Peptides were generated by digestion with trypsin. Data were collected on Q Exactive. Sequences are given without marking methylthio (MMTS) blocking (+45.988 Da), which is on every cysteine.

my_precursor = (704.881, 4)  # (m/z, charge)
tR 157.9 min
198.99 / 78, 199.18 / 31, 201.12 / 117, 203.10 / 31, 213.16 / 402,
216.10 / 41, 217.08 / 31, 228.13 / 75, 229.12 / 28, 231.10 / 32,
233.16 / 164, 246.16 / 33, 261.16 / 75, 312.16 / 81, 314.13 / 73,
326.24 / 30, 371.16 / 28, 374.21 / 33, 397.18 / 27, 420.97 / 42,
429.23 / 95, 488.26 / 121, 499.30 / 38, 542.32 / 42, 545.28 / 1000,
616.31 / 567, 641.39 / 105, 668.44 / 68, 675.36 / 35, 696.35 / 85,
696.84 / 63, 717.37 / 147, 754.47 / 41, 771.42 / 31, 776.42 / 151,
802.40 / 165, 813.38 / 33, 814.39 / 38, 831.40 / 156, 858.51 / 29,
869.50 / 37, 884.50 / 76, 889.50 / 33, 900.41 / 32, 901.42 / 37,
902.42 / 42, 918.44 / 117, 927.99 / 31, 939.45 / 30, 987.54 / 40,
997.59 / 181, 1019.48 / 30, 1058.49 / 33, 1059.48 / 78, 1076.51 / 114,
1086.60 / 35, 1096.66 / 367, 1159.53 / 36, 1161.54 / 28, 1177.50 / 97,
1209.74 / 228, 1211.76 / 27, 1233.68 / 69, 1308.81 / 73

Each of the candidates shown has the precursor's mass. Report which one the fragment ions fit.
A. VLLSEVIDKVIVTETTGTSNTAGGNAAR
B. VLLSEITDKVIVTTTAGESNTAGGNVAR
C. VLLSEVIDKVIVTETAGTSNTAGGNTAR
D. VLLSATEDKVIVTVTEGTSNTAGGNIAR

A (VLLSEVIDKVIVTETTGTSNTAGGNAAR).

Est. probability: 99%
Labelled peaks: 201.12 (LS internal), 203.10 (TT internal), 213.16 (b2), 216.10 (NT internal), 217.08 (SE internal), 229.12 (EV internal), 231.10 (TE internal), 246.16 (y2), 326.24 (b3), 429.23 (LSEV internal), 488.26 (y5), 499.30 (b9 2+), 542.32 (b5), 545.28 (y6), 616.31 (y7), 641.39 (b6), 717.37 (y8), 754.47 (b7), 813.38 (y9-H2O), 814.39 (y9-NH3), 831.40 (y9), 869.50 (b8), 900.41 (y10-H2O), 901.42 (y10-NH3), 902.42 (y10-NH3 isotope), 918.44 (y10), 997.59 (b9), 1019.48 (y11), 1058.49 (y12-H2O), 1059.48 (y12-NH3), 1076.51 (y12), 1096.66 (b10), 1159.53 (y13-H2O), 1209.74 (b11), 1308.81 (b12)